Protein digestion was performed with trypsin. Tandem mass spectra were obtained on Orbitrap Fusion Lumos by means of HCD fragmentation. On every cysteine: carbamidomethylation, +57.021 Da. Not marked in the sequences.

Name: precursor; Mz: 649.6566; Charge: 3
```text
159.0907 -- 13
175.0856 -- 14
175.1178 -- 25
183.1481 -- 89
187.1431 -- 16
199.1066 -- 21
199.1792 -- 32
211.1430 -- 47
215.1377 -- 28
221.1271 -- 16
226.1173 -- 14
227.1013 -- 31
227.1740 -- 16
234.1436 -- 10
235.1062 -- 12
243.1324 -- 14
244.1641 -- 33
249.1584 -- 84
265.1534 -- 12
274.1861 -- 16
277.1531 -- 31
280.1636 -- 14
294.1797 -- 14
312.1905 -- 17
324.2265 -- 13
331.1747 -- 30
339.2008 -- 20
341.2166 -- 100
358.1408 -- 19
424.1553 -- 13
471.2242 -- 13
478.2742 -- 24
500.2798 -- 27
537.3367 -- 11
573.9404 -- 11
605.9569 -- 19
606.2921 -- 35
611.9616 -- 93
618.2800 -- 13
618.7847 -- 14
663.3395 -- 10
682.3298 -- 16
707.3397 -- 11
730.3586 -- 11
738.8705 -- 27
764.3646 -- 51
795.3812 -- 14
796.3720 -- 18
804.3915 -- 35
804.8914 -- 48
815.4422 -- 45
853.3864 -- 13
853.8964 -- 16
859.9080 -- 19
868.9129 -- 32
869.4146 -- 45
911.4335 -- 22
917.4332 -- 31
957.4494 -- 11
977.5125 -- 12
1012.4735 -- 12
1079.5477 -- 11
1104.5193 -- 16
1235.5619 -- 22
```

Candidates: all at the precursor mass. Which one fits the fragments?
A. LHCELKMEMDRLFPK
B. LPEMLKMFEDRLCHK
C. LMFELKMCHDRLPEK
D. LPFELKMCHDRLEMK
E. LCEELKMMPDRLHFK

B fits best.

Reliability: almost certain, 99%
Peak identities:
611.9616,y14^3+
183.1481,a2
804.8914,y12^2+ M+1
211.1430,b2
869.4146,y13^2+ M+1
804.3915,y12^2+
868.9129,y13^2+
917.4332,y14^2+
738.8705,y11^2+
1235.5619,y9
859.9080,y13-H2O^2+
358.1408,int(PEM)
312.1905,a3
1104.5193,y8
682.3298,y10^2+
795.3812,y12-H2O^2+
618.7847,y9^2+ M+1
471.2242,b4
618.2800,y9^2+
957.4494,y7
730.3586,y11-NH3^2+